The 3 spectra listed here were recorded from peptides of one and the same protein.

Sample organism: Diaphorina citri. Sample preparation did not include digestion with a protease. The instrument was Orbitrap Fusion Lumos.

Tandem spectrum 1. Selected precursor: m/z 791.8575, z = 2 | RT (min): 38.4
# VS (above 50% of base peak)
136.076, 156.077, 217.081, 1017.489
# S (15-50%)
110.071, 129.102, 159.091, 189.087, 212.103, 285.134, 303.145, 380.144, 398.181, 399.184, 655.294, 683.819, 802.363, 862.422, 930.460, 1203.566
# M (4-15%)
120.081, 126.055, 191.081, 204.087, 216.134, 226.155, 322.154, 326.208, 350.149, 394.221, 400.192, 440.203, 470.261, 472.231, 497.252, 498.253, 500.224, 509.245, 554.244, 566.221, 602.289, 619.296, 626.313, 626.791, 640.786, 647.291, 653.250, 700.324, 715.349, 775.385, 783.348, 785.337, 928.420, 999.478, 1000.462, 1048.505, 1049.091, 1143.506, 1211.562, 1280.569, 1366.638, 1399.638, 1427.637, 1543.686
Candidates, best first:
1. SEYWSKFTNHFH	99%
Assigned peaks: 110.071 = imm(H); 120.081 = imm(F); 136.076 = imm(Y); 156.077 = y1; 159.091 = imm(W); 189.087 = a2; 216.134 = internal-SK; 217.081 = b2; 285.134 = y2-18; 303.145 = y2; 322.154 = internal-YW-28; 350.149 = internal-YW; 380.144 = b3; 440.203 = y3; 500.224 = internal-FTNH; 509.245 = y8^2; 554.244 = y4; 566.221 = b4; 602.289 = y9^2; 640.786 = b10^2; 653.250 = b5; 655.294 = y5; 683.819 = y10^2; 783.348 = prec-17^2; 785.337 = y6-17; 802.363 = y6; 928.420 = b7; 930.460 = y7; 999.478 = y8-18; 1000.462 = y8-17; 1017.489 = y8; 1143.506 = b9; 1203.566 = y9; 1280.569 = b10; 1366.638 = y10; 1399.638 = a11; 1427.637 = b11

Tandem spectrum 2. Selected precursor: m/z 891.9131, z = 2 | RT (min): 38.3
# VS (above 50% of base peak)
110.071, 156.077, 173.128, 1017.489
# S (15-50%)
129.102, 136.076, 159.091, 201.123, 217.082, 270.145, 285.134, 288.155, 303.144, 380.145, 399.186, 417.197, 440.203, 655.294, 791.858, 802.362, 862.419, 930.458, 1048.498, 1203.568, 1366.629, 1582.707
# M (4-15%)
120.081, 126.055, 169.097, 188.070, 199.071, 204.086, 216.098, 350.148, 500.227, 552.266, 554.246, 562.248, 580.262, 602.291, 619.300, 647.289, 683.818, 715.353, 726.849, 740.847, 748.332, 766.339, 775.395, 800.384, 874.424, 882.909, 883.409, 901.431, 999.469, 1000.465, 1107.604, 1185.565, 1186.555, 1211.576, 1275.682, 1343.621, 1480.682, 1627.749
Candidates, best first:
1. SISEYWSKFTNHFH	99%
Assigned peaks: 110.071 = imm(H); 120.081 = imm(F); 136.076 = imm(Y); 156.077 = y1; 159.091 = imm(W); 173.128 = a2; 199.071 = internal-SE-18; 201.123 = b2; 216.098 = internal-TN; 217.082 = internal-SE; 270.145 = b3-18; 285.134 = y2-18; 288.155 = b3; 303.144 = y2; 350.148 = internal-YW; 380.145 = internal-SEY; 399.186 = b4-18; 417.197 = b4; 440.203 = y3; 500.227 = internal-FTNH; 552.266 = a5; 554.246 = y4; 562.248 = b5-18; 580.262 = b5; 602.291 = y9^2; 655.294 = y5; 683.818 = y10^2; 740.847 = b12^2; 766.339 = b6; 791.858 = y12^2; 802.362 = y6; 882.909 = prec-18^2; 883.409 = prec-17^2; 930.458 = y7; 999.469 = y8-18; 1000.465 = y8-17; 1017.489 = y8; 1185.565 = y9-18; 1203.568 = y9; 1211.576 = b10-18; 1343.621 = b11; 1366.629 = y10; 1480.682 = b12; 1582.707 = y12; 1627.749 = b13

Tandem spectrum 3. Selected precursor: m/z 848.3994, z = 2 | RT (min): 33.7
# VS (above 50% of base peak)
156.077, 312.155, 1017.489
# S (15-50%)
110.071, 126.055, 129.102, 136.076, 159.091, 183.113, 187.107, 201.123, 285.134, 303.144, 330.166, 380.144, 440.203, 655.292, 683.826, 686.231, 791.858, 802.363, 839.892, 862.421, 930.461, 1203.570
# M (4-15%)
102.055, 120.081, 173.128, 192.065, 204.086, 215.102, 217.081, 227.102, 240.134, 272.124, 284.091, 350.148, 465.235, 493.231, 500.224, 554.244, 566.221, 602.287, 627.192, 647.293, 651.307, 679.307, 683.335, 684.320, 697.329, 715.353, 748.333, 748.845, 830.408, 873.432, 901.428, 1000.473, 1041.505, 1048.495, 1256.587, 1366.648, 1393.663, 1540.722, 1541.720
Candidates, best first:
1. ISEYWSKFTNHFH	99%
Assigned peaks: 102.055 = imm(E); 110.071 = imm(H); 120.081 = imm(F); 136.076 = imm(Y); 156.077 = y1; 159.091 = imm(W); 173.128 = a2; 183.113 = b2-18; 201.123 = b2; 217.081 = internal-SE; 285.134 = y2-18; 303.144 = y2; 312.155 = b3-18; 330.166 = b3; 350.148 = internal-YW; 380.144 = internal-SEY; 440.203 = y3; 465.235 = a4; 493.231 = b4; 500.224 = internal-FTNH; 554.244 = y4; 566.221 = internal-SEYW; 602.287 = y9^2; 655.292 = y5; 679.307 = b5; 683.826 = y10^2; 697.329 = b11^2; 748.333 = y11^2; 791.858 = y12^2; 802.363 = y6; 839.892 = prec-17^2; 930.461 = y7; 1000.473 = y8-17; 1017.489 = y8; 1041.505 = b8; 1203.570 = y9; 1256.587 = b10; 1393.663 = b11; 1540.722 = b12; 1541.720 = b12 M+1

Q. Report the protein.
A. Uncharacterized protein LOC108253501 (LOC108253501, A0A1S4ELN8).

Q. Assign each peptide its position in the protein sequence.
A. SISEYWSKFTNHFH (24-37), ISEYWSKFTNHFH (25-37), SEYWSKFTNHFH (26-37).

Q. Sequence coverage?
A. Coverage: 14 of 245 residues, 6%.